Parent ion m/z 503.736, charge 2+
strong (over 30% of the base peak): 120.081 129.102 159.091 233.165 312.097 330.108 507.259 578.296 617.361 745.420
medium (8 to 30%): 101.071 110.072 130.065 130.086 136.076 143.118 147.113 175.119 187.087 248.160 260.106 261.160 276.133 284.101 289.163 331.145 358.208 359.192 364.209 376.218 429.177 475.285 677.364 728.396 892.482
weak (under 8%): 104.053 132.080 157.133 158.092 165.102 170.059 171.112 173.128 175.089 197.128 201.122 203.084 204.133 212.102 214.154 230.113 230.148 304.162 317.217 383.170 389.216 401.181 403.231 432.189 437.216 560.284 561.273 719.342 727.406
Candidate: [+27.9949]-DWVAMQTK
ID confidence: high
Modifications: formylation on the N-terminus
Matched intensity: 55%
Protein: Cytochrome c oxidase subunit 4 isoform 1, mitochondrial (Cox4i1, P19783)
Protein positions: 136-143
Organism: Mus musculus
Precursor neutral mass: 1005.457 Da
Order not fixed by the main ion series: D1-W2
Assigned peaks: 147.113: y1, 248.160: y2, 376.218: y3, 507.259: y4, 578.296: y5, 677.364: y6, 330.108: b2, 429.177: b3, 129.102: y1-H2O, 130.086: y1-NH3, 230.148: y2-H2O, 358.208: y3-H2O, 359.192: y3-NH3, 560.284: y5-H2O, 561.273: y5-NH3, 312.097: b2-H2O, 401.181: a3, 143.118: int VA-CO, 171.112: int VA, 175.089: int AM-CO, 203.084: int AM, 212.102: int QT-H2O, 230.113: int QT, 260.106: int MQ, 331.145: int AMQ, 432.189: int AMQT, 101.071: imm(Q), 104.053: imm(M), 159.091: imm(W)

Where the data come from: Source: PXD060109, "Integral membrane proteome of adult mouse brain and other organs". This one is from Mus musculus. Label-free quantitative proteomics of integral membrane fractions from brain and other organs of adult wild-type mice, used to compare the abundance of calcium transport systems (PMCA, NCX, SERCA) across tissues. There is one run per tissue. Recorded for this sample: genotype: wild type; material: heart; extract: integral membrane fraction (carbonate-extracted); time: adult. enzyme=trypsin.